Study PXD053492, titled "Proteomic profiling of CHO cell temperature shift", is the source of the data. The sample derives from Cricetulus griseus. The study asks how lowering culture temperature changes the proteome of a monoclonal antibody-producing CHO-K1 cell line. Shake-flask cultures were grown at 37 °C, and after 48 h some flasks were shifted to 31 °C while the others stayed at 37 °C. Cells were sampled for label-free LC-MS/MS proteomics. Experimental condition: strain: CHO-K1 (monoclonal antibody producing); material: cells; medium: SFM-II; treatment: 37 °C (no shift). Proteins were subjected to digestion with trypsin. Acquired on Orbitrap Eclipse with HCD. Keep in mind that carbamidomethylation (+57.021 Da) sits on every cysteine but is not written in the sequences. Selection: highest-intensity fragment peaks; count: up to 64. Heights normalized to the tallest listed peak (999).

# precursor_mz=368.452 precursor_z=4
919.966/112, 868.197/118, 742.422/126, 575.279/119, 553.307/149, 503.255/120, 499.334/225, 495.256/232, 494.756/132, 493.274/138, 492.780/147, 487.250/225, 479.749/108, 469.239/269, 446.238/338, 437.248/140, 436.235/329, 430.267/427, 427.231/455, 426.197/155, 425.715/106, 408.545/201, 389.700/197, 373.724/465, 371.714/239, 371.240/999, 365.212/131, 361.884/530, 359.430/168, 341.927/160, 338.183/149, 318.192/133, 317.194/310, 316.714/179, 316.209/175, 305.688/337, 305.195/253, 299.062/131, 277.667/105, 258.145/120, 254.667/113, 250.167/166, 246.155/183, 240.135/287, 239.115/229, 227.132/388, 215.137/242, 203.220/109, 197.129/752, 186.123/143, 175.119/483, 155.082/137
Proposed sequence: AKGETLEDQKPVR
Conf.: confident, 99%
Modifications: none | Chemical formula: C62H107N19O22 | Intensity explained: 34% | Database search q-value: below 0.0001 | Protein match: NADH dehydrogenase [ubiquinone] flavoprotein 3, mitochondrial (Ndufv3, G3HLE5) | Organism: Cricetulus griseus | Neutral mass: 1469.779 Da | Order not fixed by the main ion series: A1-T5, D8-Q9, P11-V12
Peaks accounted for: 175.119 y1, 186.123 y3^2, 240.135 b3-NH3, 305.688 y5-NH3^2, 371.240 y3, 371.714 y6^2, 427.231 y7-H2O^2, 436.235 y7^2, 469.239 b5-H2O, 487.250 b5, 492.780 y8^2, 499.334 y4, 742.422 y6